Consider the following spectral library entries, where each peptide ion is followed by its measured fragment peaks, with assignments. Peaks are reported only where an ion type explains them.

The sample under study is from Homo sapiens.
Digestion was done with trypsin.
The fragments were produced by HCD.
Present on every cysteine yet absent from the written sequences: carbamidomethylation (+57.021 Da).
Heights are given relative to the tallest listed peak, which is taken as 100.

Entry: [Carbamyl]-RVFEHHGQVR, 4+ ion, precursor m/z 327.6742
102.055 ... 14 "Imm-E"
110.072 ... 65 "Imm-H"
120.081 ... 100 "Imm-F"
175.119 ... 20 "y1"
200.114 ... 46 "b1"
249.098 ... 9 "int(EH-H2O)"
267.109 ... 9 "int(EH)"
271.188 ... 24 "a2"
274.187 ... 18 "y2"
298.666 ... 19 "y5²⁺"
299.183 ... 40 "b2"
323.418 ... 11 "parent-NH3⁴⁺"
367.196 ... 21 "y6²⁺"
385.219 ... 13 "y3-NH3"
422.712 ... 17 "y7-H2O²⁺"
442.241 ... 15 "y4-NH3"
446.251 ... 21 "b3"
459.268 ... 34 "y4"
505.252 ... 8 "y8²⁺"
575.294 ... 7 "b4"
579.300 ... 9 "y5-NH3"
596.326 ... 32 "y5"
712.354 ... 10 "b5"
Estimated probability: 99%

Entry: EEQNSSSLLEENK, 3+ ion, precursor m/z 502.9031
129.103 ... 67 "y1-H2O"
130.087 ... 15 "y1-NH3"
147.113 ... 25 "y1"
215.138 ... 12 "int(LE-CO)"
241.082 ... 28 "b2-H2O"
243.135 ... 22 "int(LE)"
244.129 ... 13 "y2-NH3"
259.093 ... 12 "b2"
261.155 ... 45 "y2"
369.140 ... 22 "b3-H2O"
372.187 ... 31 "y3-H2O"
390.199 ... 20 "y3"
501.235 ... 30 "y4-H2O"
519.242 ... 78 "y4"
570.214 ... 35 "b5-H2O"
588.229 ... 11 "b5"
632.326 ... 100 "y5"
744.279 ... 13 "b7-H2O"
745.407 ... 27 "y6"
832.442 ... 29 "y7"
Estimated probability: 99%

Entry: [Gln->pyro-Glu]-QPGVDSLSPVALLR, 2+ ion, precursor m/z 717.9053
129.102 ... 77 "int(GV-CO)"
157.097 ... 5 "int(GV)"
175.119 ... 16 "y1"
209.092 ... 12 "b2"
272.125 ... 24 "int(GVD)"
288.203 ... 16 "y2"
337.188 ... 75 "a4"
359.155 ... 3 "int(GVDS)"
365.183 ... 42 "b4"
401.286 ... 12 "y3"
472.325 ... 11 "y4"
480.210 ... 34 "b5"
549.231 ... 20 "b6-H2O"
567.241 ... 26 "b6"
662.313 ... 5 "b7-H2O"
668.446 ... 64 "y6"
749.351 ... 5 "b8-H2O"
755.478 ... 100 "y7"
767.359 ... 5 "b8"
868.562 ... 33 "y8"
955.593 ... 61 "y9"
1052.604 ... 12 "y10-H2O"
1070.620 ... 83 "y10"
1226.704 ... 4 "y12"
Estimated probability: 99%